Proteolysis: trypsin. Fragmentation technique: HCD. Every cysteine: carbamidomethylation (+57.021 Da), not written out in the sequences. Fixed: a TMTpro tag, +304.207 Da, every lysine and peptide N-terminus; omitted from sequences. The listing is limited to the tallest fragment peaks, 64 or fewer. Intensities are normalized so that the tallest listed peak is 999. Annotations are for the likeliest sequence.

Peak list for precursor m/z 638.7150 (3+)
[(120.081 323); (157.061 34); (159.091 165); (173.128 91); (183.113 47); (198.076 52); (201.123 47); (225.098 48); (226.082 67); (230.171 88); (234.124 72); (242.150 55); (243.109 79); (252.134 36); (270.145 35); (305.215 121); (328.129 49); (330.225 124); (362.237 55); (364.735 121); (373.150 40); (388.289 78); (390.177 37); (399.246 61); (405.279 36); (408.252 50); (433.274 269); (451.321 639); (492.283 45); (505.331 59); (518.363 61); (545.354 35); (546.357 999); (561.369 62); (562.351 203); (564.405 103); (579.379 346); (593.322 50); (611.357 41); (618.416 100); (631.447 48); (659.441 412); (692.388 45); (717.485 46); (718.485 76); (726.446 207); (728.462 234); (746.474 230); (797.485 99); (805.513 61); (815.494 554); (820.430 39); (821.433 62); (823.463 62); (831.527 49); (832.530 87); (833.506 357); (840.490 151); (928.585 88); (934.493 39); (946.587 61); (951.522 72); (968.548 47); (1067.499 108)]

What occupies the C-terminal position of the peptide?
Lysine (K)

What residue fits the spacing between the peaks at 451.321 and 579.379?
A gap of 128.058 fits glutamine (Q), residue mass 128.059.

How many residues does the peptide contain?
The peptide has 12 residues.

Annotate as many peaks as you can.
120.081 Imm-F; 173.128 int LS-CO; 183.113 int LS-H2O; 201.123 int LS; 242.150 int IQ; 243.109 int QN; 305.215 intact tag; 362.237 b(1); 390.177 int QNF; 405.279 a(2); 433.274 b(2); 451.321 y(1); 518.363 a(3); 546.357 b(3); 561.369 y(2)-H2O; 562.351 y(2)-NH3; 579.379 y(2); 631.447 a(4); 659.441 b(4); 726.446 y(3); 728.462 b(5)-H2O; 746.474 b(5); 805.513 a(6); 815.494 b(6)-H2O; 823.463 y(4)-NH3; 833.506 b(6); 840.490 y(4); 928.585 b(7)-H2O; 946.587 b(7); 951.522 y(5)-NH3; 968.548 y(5)

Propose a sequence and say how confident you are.
GALLSSIQNFQK (prob. 99%)

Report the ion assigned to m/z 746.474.
The ion b(5) gives the peak at m/z 746.474; it corresponds to the first 5 residues (GALLS), charge 1+.

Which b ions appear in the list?
b1, b2, b3, b4, b5, b6 and b7.